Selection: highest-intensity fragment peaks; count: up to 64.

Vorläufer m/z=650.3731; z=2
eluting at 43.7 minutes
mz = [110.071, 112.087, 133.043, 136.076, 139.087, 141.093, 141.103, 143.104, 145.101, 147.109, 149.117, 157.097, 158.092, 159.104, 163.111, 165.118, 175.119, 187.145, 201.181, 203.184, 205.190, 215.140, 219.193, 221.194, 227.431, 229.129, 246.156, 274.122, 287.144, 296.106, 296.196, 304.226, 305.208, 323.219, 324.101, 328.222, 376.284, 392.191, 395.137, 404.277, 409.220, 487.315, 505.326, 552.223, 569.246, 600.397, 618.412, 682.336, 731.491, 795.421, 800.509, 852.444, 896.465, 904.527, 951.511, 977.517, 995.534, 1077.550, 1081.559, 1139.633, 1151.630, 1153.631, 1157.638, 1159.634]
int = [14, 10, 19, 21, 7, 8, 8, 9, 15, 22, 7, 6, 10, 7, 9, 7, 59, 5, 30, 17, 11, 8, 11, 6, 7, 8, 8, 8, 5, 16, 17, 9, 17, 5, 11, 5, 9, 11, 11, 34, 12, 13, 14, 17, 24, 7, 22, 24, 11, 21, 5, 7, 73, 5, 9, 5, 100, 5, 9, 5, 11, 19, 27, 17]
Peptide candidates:
- (+304.21)-VTLIC(+57.02)YAR 99%
Modified residues: an iTRAQ 8-plex tag on the N-terminus and carbamidomethylation on C5 | Error: -0.5 ppm | Matched intensity: 51% | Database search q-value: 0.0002 | Order taken from the database: none
Fragment assignments:
175.119: y1
246.156: y2
409.220: y3
569.246: y4
682.336: y5
795.421: y6
896.465: y7
404.277: b1
505.326: b2
618.412: b3
731.491: b4
158.092: y1-NH3
229.129: y2-NH3
392.191: y3-NH3
552.223: y4-NH3
487.315: b2-H2O
600.397: b3-H2O
376.284: a1
187.145: TL-CO internal
215.140: TL internal
274.122: IC(+57.02) internal
296.106: C(+57.02)Y-CO internal
324.101: C(+57.02)Y internal
328.222: TLI internal
395.137: C(+57.02)YA internal
112.087: imm(R-NH3)
133.043: imm(C(cam))
136.076: imm(Y)

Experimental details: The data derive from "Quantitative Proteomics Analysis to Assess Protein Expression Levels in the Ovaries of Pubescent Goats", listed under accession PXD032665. The biological material was derived from Capra hircus. The protease used was trypsin. The measurements were made on Q Exactive HF.